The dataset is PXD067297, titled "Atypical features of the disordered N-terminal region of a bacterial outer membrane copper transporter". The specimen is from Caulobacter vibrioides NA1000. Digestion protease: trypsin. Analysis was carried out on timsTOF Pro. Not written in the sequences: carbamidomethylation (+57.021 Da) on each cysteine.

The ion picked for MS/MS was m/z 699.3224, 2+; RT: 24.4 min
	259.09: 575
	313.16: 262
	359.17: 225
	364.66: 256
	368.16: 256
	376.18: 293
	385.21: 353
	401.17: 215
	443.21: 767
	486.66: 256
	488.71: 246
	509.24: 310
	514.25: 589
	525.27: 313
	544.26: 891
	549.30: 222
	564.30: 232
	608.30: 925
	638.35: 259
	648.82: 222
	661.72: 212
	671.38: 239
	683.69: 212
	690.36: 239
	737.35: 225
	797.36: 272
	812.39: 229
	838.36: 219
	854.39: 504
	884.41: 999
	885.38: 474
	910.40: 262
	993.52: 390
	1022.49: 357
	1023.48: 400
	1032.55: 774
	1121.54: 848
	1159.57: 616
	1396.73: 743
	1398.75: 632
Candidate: LAEEAPADGPAVEE - 90%
Modifications: none
Chemical formula: C59H92N14O25
Error: -4.0 ppm
Bond coverage: 6 of 13
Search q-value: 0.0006
Source protein: Regulator of CtrA degradation RcdA (rcdA, A0A0H3CD07)
Position in protein: 104-117
Protein's organism: Caulobacter vibrioides
Neutral mass: 1396.630 Da
Peptide ends: one end was not made by the enzyme
Residues the ladder does not order: L1-E4, P6-D8, P10-A11
Annotation: {"259.09": "y(2)-H2O", "376.18": "y(3)", "401.17": "internal AEEA", "443.21": "b(4)", "509.24": "internal PADGPA", "514.25": "b(5)", "544.26": "y(5)", "797.36": "b(8)", "854.39": "b(9)", "884.41": "y(9)", "1022.49": "b(11)", "1121.54": "b(12)"}